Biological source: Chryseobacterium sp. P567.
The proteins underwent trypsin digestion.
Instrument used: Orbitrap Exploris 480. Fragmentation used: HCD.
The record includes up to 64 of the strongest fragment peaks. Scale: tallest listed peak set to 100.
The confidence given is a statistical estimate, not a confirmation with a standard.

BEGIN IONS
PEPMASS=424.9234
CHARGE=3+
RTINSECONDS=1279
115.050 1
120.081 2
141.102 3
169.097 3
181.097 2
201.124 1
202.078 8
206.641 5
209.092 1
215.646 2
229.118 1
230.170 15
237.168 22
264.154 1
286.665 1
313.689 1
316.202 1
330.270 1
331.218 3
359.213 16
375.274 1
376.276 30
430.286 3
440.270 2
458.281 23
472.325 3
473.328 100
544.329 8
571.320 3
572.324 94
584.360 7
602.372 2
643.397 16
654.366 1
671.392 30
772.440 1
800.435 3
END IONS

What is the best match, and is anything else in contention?
[TMT6plex]-EVNVEPK[TMT6plex] (confidence 99%)

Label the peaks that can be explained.
mz,ion
201.124,internal-VE-CO
229.118,internal-VE
230.170,cleaved tag
237.168,y2(2+)
331.218,a1
359.213,b1
376.276,y1
430.286,a2
440.270,b2-H2O
458.281,b2
473.328,y2
544.329,a3
572.324,b3
584.360,y3-H2O
602.372,y3
643.397,a4
654.366,b4-NH3
671.392,b4
772.440,a5
800.435,b5